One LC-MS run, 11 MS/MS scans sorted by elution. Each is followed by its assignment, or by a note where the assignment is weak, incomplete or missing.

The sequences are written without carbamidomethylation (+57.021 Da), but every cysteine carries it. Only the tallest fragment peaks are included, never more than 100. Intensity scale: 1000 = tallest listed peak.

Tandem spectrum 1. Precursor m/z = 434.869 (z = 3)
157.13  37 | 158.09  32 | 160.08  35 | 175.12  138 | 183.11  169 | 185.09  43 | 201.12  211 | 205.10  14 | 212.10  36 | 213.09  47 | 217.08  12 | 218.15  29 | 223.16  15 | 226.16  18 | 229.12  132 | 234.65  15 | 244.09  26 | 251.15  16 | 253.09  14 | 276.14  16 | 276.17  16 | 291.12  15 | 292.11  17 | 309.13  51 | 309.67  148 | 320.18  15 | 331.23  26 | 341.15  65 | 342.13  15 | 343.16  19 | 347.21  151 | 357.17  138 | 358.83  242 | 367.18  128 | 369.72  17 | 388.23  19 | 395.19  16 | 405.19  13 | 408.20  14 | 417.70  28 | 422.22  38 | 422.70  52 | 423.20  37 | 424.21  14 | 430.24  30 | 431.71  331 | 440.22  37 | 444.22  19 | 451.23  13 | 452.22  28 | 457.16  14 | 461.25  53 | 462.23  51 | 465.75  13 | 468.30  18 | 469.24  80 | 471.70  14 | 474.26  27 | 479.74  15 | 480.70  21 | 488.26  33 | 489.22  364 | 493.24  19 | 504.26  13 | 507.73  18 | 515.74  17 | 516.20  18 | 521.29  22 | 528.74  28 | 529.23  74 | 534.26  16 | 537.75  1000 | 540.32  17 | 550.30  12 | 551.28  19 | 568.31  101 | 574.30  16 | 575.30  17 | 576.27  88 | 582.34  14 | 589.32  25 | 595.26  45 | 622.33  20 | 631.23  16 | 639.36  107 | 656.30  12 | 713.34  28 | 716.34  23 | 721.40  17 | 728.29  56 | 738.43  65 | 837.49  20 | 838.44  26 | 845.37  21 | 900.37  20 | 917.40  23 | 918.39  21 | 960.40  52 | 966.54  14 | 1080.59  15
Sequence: LDPDEDRDATR
Confidence: very strong, 99%
Identified fragments: 175.12 -> y1, 347.21 -> y3, 462.23 -> y4, 309.67 -> y5(2+), 367.18 -> y6(2+), 431.71 -> y7(2+), 489.22 -> y8(2+), 537.75 -> y9(2+), 358.83 -> y9(3+), 595.26 -> y10(2+), 229.12 -> b2, 158.09 -> y1-NH3, 444.22 -> y4-H2O, 716.34 -> y6-NH3, 845.37 -> y7-NH3, 422.70 -> y7-H2O(2+), 960.40 -> y8-NH3, 480.70 -> y8-NH3(2+), 528.74 -> y9-H2O(2+), 529.23 -> y9-NH3(2+), 201.12 -> a2, 185.09 -> internal-DP-CO, 213.09 -> internal-DP, 342.13 -> internal-PDE, 457.16 -> internal-DPDE, 728.29 -> internal-PDEDRD

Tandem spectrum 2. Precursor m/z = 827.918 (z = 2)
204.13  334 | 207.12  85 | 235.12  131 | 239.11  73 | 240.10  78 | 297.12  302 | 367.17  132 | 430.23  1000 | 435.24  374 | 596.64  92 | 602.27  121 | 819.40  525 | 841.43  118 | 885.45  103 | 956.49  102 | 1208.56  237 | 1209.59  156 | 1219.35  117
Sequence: QQGAPHVALAHDPEGK
Confidence: weak, 60%
Identified fragments: 204.13 -> y2, 430.23 -> y4, 239.11 -> b2-H2O, 240.10 -> b2-NH3, 297.12 -> b3-NH3, 367.17 -> b4-H2O, 602.27 -> b6-NH3, 885.45 -> b9-NH3, 956.49 -> b10-NH3, 1208.56 -> b12-NH3, 819.40 -> parent-NH3(2+), 207.12 -> internal-PH-CO, 235.12 -> internal-PH

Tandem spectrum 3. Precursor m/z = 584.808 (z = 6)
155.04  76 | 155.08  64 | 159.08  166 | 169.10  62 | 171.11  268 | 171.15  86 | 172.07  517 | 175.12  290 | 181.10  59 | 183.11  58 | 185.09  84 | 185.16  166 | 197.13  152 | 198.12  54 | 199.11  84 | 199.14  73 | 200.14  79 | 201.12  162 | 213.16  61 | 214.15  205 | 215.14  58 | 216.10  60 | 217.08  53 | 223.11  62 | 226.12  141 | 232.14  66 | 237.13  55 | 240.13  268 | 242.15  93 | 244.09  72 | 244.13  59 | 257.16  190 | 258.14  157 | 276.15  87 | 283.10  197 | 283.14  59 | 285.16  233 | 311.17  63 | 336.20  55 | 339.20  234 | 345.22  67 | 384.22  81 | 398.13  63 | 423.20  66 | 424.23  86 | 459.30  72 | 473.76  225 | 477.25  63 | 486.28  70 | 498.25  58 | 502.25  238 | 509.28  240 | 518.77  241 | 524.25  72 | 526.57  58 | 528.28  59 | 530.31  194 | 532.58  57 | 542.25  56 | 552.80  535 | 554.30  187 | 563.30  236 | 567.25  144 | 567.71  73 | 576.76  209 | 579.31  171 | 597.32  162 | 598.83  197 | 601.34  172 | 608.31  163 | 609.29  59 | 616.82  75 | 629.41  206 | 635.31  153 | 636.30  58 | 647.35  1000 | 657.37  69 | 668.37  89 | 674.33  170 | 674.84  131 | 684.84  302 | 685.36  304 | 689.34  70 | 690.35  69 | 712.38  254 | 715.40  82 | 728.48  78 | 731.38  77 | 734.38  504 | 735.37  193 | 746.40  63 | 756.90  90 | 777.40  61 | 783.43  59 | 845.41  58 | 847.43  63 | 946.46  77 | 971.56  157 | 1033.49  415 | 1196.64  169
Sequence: SAAKPAAATTTTAAVSAPGAGSATPTPPSATKPLPEEK
Confidence: weak, 60%
Identified fragments: 276.15 -> y2, 502.25 -> y4, 712.38 -> y6, 1196.64 -> y11, 598.83 -> y11(2+), 647.35 -> y12(2+), 746.40 -> y14(2+), 159.08 -> b2, 597.32 -> b7, 668.37 -> b8, 258.14 -> y2-H2O, 509.28 -> b6-NH3, 477.25 -> b11-H2O(2+), 563.30 -> b13-H2O(2+), 216.10 -> internal-AGS, 226.12 -> internal-APG, 240.13 -> internal-PAA, 242.15 -> internal-AAV, 244.13 -> internal-AAT, 311.17 -> internal-PAAA

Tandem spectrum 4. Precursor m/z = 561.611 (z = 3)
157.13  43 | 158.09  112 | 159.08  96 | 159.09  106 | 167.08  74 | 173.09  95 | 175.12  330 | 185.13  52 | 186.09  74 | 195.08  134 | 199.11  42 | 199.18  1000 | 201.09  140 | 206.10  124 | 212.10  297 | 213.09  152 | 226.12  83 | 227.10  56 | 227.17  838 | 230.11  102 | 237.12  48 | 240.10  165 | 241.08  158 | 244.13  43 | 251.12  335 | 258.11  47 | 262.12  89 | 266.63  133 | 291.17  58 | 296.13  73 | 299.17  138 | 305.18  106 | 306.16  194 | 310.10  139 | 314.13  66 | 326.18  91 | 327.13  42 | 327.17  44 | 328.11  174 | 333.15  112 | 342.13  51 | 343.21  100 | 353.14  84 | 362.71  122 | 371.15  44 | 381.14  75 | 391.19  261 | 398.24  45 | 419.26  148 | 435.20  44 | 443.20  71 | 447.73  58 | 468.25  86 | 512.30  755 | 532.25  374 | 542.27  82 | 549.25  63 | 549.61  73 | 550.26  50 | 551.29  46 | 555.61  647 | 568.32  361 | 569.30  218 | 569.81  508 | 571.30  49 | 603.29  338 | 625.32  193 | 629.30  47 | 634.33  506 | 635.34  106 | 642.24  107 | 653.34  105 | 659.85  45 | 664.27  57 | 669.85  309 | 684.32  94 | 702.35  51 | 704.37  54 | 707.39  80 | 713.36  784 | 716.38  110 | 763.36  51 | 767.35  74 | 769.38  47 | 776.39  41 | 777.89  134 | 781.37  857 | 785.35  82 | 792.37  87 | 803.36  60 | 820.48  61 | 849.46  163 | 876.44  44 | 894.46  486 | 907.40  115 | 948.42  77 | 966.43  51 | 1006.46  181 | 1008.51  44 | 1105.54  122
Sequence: QESAEDWLRPQPAR
Confidence: very strong, 99%
Identified fragments: 175.12 -> y1, 343.21 -> y3, 568.32 -> y5, 362.71 -> y6(2+), 419.26 -> y7(2+), 512.30 -> y8(2+), 569.81 -> y9(2+), 634.33 -> y10(2+), 669.85 -> y11(2+), 713.36 -> y12(2+), 777.89 -> y13(2+), 258.11 -> b2, 158.09 -> y1-NH3, 326.18 -> y3-NH3, 551.29 -> y5-NH3, 707.39 -> y6-NH3, 820.48 -> y7-NH3, 625.32 -> y10-H2O(2+), 769.38 -> y13-NH3(2+), 240.10 -> b2-H2O, 241.08 -> b2-NH3, 327.13 -> b3-H2O, 328.11 -> b3-NH3, 642.24 -> b6-H2O, 549.25 -> b9-H2O(2+), 230.11 -> a2, 555.61 -> parent-H2O(3+), 571.30 -> internal-DWLR, 159.09 -> immonium W
Likely interfering peptide: GTHFVSSSYIAPEMR (3+), giving 159.08 -> b2, 296.13 -> b3, 306.16 -> y2, 435.20 -> y3, 443.20 -> b4, 532.25 -> y4, 542.27 -> b5, 603.29 -> y5, 629.30 -> b6, 716.38 -> y6, 966.43 -> b9

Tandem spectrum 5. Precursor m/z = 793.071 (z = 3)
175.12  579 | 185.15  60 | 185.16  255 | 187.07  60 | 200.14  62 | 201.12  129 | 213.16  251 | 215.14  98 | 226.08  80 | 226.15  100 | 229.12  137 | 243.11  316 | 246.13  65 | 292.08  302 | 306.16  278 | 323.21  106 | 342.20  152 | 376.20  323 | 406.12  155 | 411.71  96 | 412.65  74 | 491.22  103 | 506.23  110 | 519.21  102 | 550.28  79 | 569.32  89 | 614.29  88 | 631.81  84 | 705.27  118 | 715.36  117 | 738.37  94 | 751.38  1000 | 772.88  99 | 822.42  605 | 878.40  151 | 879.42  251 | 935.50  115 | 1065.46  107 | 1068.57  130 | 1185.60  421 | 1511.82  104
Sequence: NQSTVAQHNVISYIAPGHLGDR
Confidence: strong, 90%
Identified fragments: 175.12 -> y1, 751.38 -> y7, 376.20 -> y7(2+), 822.42 -> y8, 411.71 -> y8(2+), 935.50 -> y9, 1185.60 -> y11, 243.11 -> b2, 226.08 -> b2-NH3, 631.81 -> b12-NH3(2+), 185.16 -> internal-VI-CO, 201.12 -> internal-TV, 213.16 -> internal-VI

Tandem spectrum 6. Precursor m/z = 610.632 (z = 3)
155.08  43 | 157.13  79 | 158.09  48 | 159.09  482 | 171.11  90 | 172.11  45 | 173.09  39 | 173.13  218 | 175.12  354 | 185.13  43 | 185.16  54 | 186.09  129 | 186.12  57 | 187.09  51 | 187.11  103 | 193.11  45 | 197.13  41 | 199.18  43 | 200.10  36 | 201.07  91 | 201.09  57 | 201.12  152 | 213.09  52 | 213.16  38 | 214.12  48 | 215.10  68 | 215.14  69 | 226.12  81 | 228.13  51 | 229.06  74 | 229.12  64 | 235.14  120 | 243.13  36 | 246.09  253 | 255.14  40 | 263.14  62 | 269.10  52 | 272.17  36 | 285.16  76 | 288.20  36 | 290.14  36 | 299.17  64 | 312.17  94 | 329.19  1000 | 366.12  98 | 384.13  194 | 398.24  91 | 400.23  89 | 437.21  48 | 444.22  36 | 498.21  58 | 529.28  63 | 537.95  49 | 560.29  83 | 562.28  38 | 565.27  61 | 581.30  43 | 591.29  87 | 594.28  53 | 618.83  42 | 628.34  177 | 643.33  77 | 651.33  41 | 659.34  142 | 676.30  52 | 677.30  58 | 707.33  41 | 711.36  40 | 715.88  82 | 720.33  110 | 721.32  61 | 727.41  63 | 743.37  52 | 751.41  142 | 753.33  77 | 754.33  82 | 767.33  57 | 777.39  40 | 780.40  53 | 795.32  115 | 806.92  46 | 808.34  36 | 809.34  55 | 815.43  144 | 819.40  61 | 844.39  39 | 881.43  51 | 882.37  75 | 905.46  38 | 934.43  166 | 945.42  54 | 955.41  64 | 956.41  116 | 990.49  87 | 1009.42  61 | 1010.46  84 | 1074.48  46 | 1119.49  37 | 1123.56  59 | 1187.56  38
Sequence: MNVGQILETHM[+15.9949]GWAAR
Confidence: very strong, 99%
Identified fragments: 175.12 -> y1, 560.29 -> y5, 707.33 -> y6, 844.39 -> y7, 945.42 -> y8, 1074.48 -> y9, 1187.56 -> y10, 594.28 -> y10(2+), 743.37 -> y13(2+), 246.09 -> b2, 643.33 -> b6, 1123.56 -> b10, 562.28 -> b10(2+), 158.09 -> y1-NH3, 881.43 -> y8-CH4SO, 229.06 -> b2-NH3, 285.16 -> internal-VGQ, 299.17 -> internal-GQI, 398.24 -> internal-VGQI, 159.09 -> immonium W

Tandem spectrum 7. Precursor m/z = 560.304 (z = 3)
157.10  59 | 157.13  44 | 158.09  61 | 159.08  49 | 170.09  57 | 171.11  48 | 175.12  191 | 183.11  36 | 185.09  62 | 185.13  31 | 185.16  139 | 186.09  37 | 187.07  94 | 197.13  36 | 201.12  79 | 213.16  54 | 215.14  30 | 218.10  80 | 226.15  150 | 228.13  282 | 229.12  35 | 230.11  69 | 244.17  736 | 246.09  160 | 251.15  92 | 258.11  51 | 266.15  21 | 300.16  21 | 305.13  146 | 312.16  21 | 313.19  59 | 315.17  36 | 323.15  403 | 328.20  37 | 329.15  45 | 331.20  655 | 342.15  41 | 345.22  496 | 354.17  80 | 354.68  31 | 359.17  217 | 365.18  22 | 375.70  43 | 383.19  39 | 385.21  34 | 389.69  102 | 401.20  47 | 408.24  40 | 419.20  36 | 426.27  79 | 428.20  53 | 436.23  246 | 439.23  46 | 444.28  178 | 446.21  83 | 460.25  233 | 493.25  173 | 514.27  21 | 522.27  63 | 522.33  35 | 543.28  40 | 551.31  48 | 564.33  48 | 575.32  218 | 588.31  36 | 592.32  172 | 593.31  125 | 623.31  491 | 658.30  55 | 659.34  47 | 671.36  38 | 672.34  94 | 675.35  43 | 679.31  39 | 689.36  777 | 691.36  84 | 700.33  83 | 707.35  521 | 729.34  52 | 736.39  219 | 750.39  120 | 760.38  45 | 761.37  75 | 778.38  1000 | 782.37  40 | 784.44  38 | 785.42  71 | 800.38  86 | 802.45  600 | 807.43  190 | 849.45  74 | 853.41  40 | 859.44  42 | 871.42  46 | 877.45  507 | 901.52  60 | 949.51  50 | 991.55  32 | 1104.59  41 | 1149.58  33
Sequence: NAHLGVDAVINMLSPK
Confidence: very strong, 99%
Identified fragments: 244.17 -> y2, 331.20 -> y3, 444.28 -> y4, 575.32 -> y5, 689.36 -> y6, 802.45 -> y7, 901.52 -> y8, 186.09 -> b2, 323.15 -> b3, 436.23 -> b4, 493.25 -> b5, 592.32 -> b6, 707.35 -> b7, 354.17 -> b7(2+), 778.38 -> b8, 389.69 -> b8(2+), 877.45 -> b9, 439.23 -> b9(2+), 1104.59 -> b11, 226.15 -> y2-H2O, 313.19 -> y3-H2O, 157.10 -> y3-H2O(2+), 426.27 -> y4-H2O, 671.36 -> y6-H2O, 672.34 -> y6-NH3, 784.44 -> y7-H2O, 785.42 -> y7-NH3, 305.13 -> b3-H2O, 760.38 -> b8-H2O, 761.37 -> b8-NH3, 859.44 -> b9-H2O, 158.09 -> a2, 750.39 -> a8, 849.45 -> a9, 171.11 -> internal-LG, 183.11 -> internal-LS-H2O, 185.09 -> internal-SP, 185.16 -> internal-VI-CO, 201.12 -> internal-LS, 213.16 -> internal-VI, 218.10 -> internal-NM-CO, 228.13 -> internal-IN, 246.09 -> internal-NM, 251.15 -> internal-HL, 359.17 -> internal-INM, 385.21 -> internal-LGVD, 446.21 -> internal-NMLS
Likely interfering peptide: ADLTQEAAAALYDGLR (3+), giving 175.12 -> y1, 187.07 -> b2, 300.16 -> b3, 345.22 -> y3, 401.20 -> b4, 460.25 -> y4, 623.31 -> y5, 658.30 -> b6, 729.34 -> b7, 736.39 -> y6, 800.38 -> b8, 807.43 -> y7, 871.42 -> b9, 949.51 -> y9

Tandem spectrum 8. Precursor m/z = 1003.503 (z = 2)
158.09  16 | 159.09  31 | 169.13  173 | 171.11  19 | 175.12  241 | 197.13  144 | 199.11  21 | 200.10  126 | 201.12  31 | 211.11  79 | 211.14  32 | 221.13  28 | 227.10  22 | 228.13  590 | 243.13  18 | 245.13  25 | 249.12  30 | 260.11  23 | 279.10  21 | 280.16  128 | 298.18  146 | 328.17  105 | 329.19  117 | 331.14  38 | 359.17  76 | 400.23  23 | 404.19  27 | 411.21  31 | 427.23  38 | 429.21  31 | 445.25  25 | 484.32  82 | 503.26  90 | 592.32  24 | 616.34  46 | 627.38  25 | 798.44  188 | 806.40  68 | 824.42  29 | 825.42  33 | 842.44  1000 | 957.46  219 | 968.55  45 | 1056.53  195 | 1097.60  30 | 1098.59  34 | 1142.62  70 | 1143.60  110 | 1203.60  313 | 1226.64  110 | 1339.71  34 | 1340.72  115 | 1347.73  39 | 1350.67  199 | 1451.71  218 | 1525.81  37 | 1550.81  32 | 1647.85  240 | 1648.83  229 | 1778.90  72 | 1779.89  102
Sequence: VQMPVTFFVDPEIVNDR
Confidence: very strong, 99%
Identified fragments: 175.12 -> y1, 404.19 -> y3, 503.26 -> y4, 616.34 -> y5, 842.44 -> y7, 957.46 -> y8, 1056.53 -> y9, 1203.60 -> y10, 1350.67 -> y11, 1451.71 -> y12, 1647.85 -> y14, 824.42 -> y14(2+), 228.13 -> b2, 359.17 -> b3, 158.09 -> y1-NH3, 211.11 -> b2-NH3, 169.13 -> internal-PV-CO, 197.13 -> internal-PV, 199.11 -> internal-PE-CO, 201.12 -> internal-VT, 221.13 -> internal-TF-CO, 227.10 -> internal-PE, 243.13 -> internal-EI, 249.12 -> internal-TF, 260.11 -> internal-QM, 280.16 -> internal-PVT-H2O, 298.18 -> internal-PVT, 328.17 -> internal-MPV, 429.21 -> internal-MPVT, 445.25 -> internal-PVTF, 592.32 -> internal-PVTFF
Likely interfering peptide: AQMFWLEEGLPTSLAPGR (2+), giving 200.10 -> b2, 329.19 -> y3, 331.14 -> b3, 400.23 -> y4, 798.44 -> y8, 968.55 -> y10, 1226.64 -> y12, 1525.81 -> y14

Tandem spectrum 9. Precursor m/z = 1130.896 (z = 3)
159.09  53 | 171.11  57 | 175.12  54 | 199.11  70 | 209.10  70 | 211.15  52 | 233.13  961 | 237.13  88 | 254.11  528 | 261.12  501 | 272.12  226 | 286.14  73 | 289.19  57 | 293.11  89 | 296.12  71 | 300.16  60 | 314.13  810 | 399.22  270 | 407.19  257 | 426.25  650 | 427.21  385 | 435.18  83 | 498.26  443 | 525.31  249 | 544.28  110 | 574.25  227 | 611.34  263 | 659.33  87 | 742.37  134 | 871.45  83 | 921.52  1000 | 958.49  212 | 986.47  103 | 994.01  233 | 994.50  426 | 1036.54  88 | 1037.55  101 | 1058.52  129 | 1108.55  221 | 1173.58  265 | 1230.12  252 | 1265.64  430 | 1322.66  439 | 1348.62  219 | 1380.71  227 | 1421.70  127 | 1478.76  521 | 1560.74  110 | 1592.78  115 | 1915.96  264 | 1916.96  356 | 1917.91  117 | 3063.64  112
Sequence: SSPYPTDIALMVEAPIFHVNGDDPEAVVHAAK
Confidence: very strong, 99%
Identified fragments: 289.19 -> y3, 426.25 -> y4, 525.31 -> y5, 921.52 -> y9, 1036.54 -> y10, 1421.70 -> y14, 1915.96 -> y18, 958.49 -> y18(2+), 994.01 -> y19(2+), 1058.52 -> y20(2+), 1173.58 -> y22(2+), 1230.12 -> y23(2+), 1265.64 -> y24(2+), 1478.76 -> y28(2+), 272.12 -> b3, 435.18 -> b4, 1348.62 -> b25(2+), 254.11 -> b3-H2O, 407.19 -> a4, 171.11 -> internal-AV, 199.11 -> internal-PT, 209.10 -> internal-HA, 211.15 -> internal-PI, 233.13 -> internal-PY-CO, 237.13 -> internal-HV, 261.12 -> internal-PY, 296.12 -> internal-PTD-H2O, 300.16 -> internal-DIA, 314.13 -> internal-PTD, 399.22 -> internal-EAVV, 427.21 -> internal-PTDI, 498.26 -> internal-PTDIA, 574.25 -> internal-PYPTD, 611.34 -> internal-PTDIAL, 1037.55 -> y10 13C, 1916.96 -> y18 13C

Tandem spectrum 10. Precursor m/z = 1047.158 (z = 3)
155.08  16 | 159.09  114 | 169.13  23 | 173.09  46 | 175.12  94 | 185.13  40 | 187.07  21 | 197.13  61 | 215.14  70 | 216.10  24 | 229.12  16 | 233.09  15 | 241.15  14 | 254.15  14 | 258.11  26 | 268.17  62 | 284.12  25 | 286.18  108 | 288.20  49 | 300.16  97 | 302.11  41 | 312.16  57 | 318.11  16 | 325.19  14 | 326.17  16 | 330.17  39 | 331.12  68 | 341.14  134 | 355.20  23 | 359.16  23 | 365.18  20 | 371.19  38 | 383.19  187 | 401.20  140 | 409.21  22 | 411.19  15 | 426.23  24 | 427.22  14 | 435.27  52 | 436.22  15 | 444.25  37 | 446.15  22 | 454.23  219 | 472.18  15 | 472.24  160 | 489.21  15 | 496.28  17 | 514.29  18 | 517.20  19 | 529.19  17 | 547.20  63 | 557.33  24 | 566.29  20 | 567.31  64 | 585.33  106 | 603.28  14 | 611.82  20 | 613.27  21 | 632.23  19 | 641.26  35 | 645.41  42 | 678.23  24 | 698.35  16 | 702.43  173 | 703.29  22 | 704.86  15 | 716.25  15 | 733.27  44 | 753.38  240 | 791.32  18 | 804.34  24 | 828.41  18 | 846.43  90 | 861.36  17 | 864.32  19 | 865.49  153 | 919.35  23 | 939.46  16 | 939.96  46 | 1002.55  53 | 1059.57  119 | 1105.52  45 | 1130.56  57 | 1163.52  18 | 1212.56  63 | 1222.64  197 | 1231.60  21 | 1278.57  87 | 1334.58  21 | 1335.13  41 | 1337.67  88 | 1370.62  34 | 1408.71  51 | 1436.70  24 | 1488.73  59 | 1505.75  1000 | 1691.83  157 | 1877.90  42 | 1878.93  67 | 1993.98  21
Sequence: ADLTALMTDSQDWWPADYGHYGPLFIR
Confidence: very strong, 99%
Identified fragments: 175.12 -> y1, 288.20 -> y2, 435.27 -> y3, 645.41 -> y5, 702.43 -> y6, 865.49 -> y7, 1002.55 -> y8, 1059.57 -> y9, 1222.64 -> y10, 611.82 -> y10(2+), 1337.67 -> y11, 1408.71 -> y12, 704.86 -> y12(2+), 1505.75 -> y13, 753.38 -> y13(2+), 1691.83 -> y14, 846.43 -> y14(2+), 1877.90 -> y15, 939.46 -> y15(2+), 1212.56 -> y20(2+), 187.07 -> b2, 300.16 -> b3, 401.20 -> b4, 472.24 -> b5, 585.33 -> b6, 1488.73 -> y13-NH3, 383.19 -> b4-H2O, 454.23 -> b5-H2O, 567.31 -> b6-H2O, 698.35 -> b7-H2O, 444.25 -> a5, 557.33 -> a6, 155.08 -> internal-GP, 173.09 -> internal-TA, 185.13 -> internal-AL, 197.13 -> internal-LT-H2O, 215.14 -> internal-LT, 216.10 -> internal-SQ, 229.12 -> internal-DL, 233.09 -> internal-MT, 268.17 -> internal-GPL, 284.12 -> internal-PAD, 286.18 -> internal-LTA, 302.11 -> internal-DW, 312.16 -> internal-DLT-H2O, 330.17 -> internal-DLT, 331.12 -> internal-DSQ, 446.15 -> internal-DSQD, 517.20 -> internal-SQDW, 159.09 -> immonium W

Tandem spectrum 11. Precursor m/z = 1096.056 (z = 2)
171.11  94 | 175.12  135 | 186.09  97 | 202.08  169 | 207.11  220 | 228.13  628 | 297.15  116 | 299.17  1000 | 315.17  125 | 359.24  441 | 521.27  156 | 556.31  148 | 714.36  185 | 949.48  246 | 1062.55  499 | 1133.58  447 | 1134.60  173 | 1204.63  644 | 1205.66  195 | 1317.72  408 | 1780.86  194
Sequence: LNALSDEMLAALQAEFDALR
Confidence: strong, 90%
Identified fragments: 175.12 -> y1, 359.24 -> y3, 949.48 -> y8, 1062.55 -> y9, 1133.58 -> y10, 1204.63 -> y11, 1317.72 -> y12, 228.13 -> b2, 299.17 -> b3, 186.09 -> internal-NA

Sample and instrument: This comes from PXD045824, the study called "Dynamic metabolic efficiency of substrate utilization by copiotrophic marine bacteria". Organisms in this study: Alteromonas macleodii and Ruegeria pomeroyi DSS-3. Sample details: strain: DSS-3; material: cells; medium: acetate. The enzyme used for digestion was trypsin. Acquired on Orbitrap Fusion.